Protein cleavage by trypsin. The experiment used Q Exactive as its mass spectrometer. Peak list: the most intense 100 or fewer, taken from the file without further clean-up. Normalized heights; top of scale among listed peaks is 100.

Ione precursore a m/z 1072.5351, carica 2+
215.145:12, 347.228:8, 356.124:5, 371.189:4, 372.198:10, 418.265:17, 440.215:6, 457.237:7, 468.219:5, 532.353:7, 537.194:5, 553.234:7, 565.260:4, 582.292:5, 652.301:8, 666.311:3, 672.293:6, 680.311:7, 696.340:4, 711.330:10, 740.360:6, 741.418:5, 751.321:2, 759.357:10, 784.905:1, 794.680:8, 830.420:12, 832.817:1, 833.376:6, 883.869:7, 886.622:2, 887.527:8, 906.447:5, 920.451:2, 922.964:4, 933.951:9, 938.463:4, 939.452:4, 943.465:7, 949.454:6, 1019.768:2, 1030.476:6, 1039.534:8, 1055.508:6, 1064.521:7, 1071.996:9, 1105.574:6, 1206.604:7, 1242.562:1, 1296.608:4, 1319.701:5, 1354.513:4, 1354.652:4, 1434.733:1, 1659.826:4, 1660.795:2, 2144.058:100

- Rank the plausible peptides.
  1. IEQNPEGGLTAQDMEIAVTK, confident, 99%

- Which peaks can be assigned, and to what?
  2144.058 [precursor], 418.265 [y4], 830.420 [y16^2], 711.330 [b6], 347.228 [y3], 1206.604 [y11], 1105.574 [y10], 1319.701 [y12], 582.292 [b5], 906.447 [y8], 371.189 [b3], 1659.826 [y16], 938.463 [b9], 565.260 [b5-NH3], 751.321 [b7-NH3], 920.451 [b9-H2O]

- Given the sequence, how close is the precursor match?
  The theoretical value, m/z 1072.5306, yields a relative error of +4.2 ppm.

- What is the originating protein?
  Uncharacterized protein (CHLRE_09g390604v5, A0A2K3DDJ6), residues 221 to 240.